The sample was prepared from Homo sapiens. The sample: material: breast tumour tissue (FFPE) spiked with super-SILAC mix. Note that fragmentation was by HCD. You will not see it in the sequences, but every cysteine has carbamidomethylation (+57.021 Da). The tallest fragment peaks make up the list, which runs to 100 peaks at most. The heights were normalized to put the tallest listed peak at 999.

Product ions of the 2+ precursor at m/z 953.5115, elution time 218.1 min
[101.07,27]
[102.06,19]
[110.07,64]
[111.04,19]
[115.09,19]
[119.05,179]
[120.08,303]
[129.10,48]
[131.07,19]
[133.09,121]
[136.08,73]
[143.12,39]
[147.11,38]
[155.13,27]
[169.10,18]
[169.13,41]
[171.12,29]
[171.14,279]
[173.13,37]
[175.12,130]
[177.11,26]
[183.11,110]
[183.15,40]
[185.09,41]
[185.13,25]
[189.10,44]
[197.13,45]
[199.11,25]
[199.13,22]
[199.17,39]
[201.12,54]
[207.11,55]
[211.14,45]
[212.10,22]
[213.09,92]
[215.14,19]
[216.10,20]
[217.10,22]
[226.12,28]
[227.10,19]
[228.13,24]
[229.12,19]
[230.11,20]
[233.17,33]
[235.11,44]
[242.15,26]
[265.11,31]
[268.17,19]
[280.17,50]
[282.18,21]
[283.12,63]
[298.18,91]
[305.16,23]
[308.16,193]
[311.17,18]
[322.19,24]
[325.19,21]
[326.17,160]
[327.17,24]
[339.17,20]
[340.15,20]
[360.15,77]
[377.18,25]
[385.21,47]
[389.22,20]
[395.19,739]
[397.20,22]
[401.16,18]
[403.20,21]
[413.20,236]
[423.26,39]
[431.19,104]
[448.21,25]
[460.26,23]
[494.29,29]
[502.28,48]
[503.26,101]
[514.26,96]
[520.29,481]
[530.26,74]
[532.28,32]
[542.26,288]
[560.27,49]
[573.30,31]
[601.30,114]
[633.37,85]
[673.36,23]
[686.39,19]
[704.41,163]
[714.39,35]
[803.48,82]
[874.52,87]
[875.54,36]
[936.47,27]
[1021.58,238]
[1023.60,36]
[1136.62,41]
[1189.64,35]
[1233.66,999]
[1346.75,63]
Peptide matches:
1) [Gln->pyro-Glu]-QTISFIPDFAVAIPTFR [99%]
Modified residues: cyclisation to pyroglutamate on the N-terminus
Elemental formula: C92H136N20O24
Monoisotopic mass: 1905.0036 Da
Matched intensity: 72%
Source protein: Collagen alpha-3(VI) chain (COL6A3, P12111)
Organism: Homo sapiens
Neutral mass: 1905.008 Da
Residues the ladder does not order: Q1-T2, P14-T15
Marked peaks: y1 at 175.12, y2 at 322.19, y4 at 520.29, y5 at 633.37, y6 at 704.41, y7 at 803.48, y8 at 874.52, y9 at 1021.58, y10 at 1136.62, y11 at 1233.66, y12 at 1346.75, b2 at 213.09, b3 at 326.17, b4 at 413.20, b5 at 560.27, b6 at 673.36, y2-NH3 at 305.16, y4-H2O at 502.28, y4-NH3 at 503.26, b3-H2O at 308.16, b4-H2O at 395.19, b5-H2O at 542.26, a2 at 185.09, a3 at 298.18, a4 at 385.21, a5 at 532.28, internal IS-CO at 173.13, internal IS-H2O at 183.11, internal IP-CO at 183.15, internal AI at 185.13, internal TI-H2O at 197.13, internal PT at 199.11, internal IS at 201.12, internal IP at 211.14, internal TI at 215.14, internal AVA at 242.15, internal AIP at 282.18, internal PDF at 360.15, internal FAVA at 389.22, internal PDFA at 431.19, internal PDFAV at 530.26, internal PDFAVA at 601.30, imm. Q at 101.07, imm. F at 120.08